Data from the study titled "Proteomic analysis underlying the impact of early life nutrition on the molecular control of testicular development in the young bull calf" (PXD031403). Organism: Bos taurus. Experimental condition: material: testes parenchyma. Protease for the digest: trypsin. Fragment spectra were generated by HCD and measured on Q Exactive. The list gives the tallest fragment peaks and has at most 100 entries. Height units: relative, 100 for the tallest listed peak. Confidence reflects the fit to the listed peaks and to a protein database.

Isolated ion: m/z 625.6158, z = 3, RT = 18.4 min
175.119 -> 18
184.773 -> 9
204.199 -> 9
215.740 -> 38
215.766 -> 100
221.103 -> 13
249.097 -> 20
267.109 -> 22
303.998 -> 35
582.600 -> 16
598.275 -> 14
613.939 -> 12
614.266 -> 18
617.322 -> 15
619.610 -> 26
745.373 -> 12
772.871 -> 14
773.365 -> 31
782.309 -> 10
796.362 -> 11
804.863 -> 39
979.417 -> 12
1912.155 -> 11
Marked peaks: 175.119 is y1, 249.097 is b2-18, 267.109 is b2, 582.600 is y14^3+, 617.322 is y5, 619.610 is prec-18^3+, 745.373 is y6, 796.362 is y13-17^2+, 804.863 is y13^2+
Candidate: EHSEREQSM(ox)QAELER (prob. 0.90)
Molecular formula: C73H119N25O31S | Bonds covered: 5 of 14 | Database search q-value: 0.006 | Protein's organism: Bos taurus | Residues the ladder does not order: S3-M9, A11-E14